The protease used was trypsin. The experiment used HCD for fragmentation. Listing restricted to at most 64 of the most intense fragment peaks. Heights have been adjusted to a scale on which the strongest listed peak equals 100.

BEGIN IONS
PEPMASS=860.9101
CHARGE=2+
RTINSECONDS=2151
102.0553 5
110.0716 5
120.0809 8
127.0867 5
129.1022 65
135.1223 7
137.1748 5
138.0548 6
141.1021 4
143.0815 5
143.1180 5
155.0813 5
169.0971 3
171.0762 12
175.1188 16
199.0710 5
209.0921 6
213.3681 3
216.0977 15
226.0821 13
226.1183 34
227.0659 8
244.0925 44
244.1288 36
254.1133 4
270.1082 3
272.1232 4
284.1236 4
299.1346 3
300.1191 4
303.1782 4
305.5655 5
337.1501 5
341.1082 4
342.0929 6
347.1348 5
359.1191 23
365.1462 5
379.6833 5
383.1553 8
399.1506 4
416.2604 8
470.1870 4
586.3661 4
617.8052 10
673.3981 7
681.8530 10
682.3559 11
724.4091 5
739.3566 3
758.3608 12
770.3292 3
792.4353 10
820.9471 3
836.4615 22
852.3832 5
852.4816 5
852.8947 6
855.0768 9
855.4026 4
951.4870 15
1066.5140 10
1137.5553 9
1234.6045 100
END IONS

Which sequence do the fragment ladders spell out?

For the precursor at m/z 860.9101 in charge state 2+, the neutral mass is 1719.806 Da.

y fragments, read from the C-terminus, starting with one water and one proton (19.018):
y1 175.1188: +156.1010 = R
y2 303.1782: +128.0594 = Q
y3 416.2604: +113.0822 = L/I
y5 586.3661: +170.1057 = perhaps A + V, or G + L/I (order unknown)
y6 673.3981: +87.0320 = S
y7 836.4615: +163.0634 = Y
y8 951.4870: +115.0255 = D
y9 1066.5140: +115.0270 = D
y10 1137.5553: +71.0413 = A
y11 1234.6045: +97.0492 = P
From the final y ion to the whole peptide (MH+): 486.21 = a gap that this step does not resolve

b ladder, starting at 1.007 for a proton, read from the N-terminus:
b2 244.0925: +243.0852 = perhaps D + Q, or E + N, or G + W (order unknown)
b3 359.1191: +115.0266 = D
b(n) 770.3292: +411.2101 = a gap that this step does not resolve

Given the precursor mass, the b ion at 359.1191 and the y ion at 1234.6045 break bonds that are 128.10 apart: K

What the steps support is [243.0852 Da]DKPADDYS[170.1057 Da]LQR; they leave the rest open. L = Leu or Ile.

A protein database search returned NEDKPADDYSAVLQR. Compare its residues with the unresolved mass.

243.0852 = NE (calculated 243.086)
170.1057 = AV (calculated 170.106)
Total: 1719.806 Da calculated, 1719.806 Da from the precursor.

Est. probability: 99%
Labelled peaks: 102.0553 -> Imm-E | 141.1021 -> int(PA-CO) | 169.0971 -> int(PA) | 175.1188 -> y1 | 216.0977 -> a2 | 226.0821 -> b2-H2O | 227.0659 -> b2-NH3 | 244.0925 -> b2 | 244.1288 -> int(DK) | 284.1236 -> int(PAD) | 303.1782 -> y2 | 341.1082 -> b3-H2O | 342.0929 -> b3-NH3 | 359.1191 -> b3 | 399.1506 -> int(PADD) | 416.2604 -> y3 | 470.1870 -> b4-NH3 | 586.3661 -> y5 | 617.8052 -> y11(2+) | 673.3981 -> y6 | 681.8530 -> y12(2+) | 682.3559 -> y12(2+) M+1 | 770.3292 -> b7 | 836.4615 -> y7 | 951.4870 -> y8 | 1066.5140 -> y9 | 1137.5553 -> y10 | 1234.6045 -> y11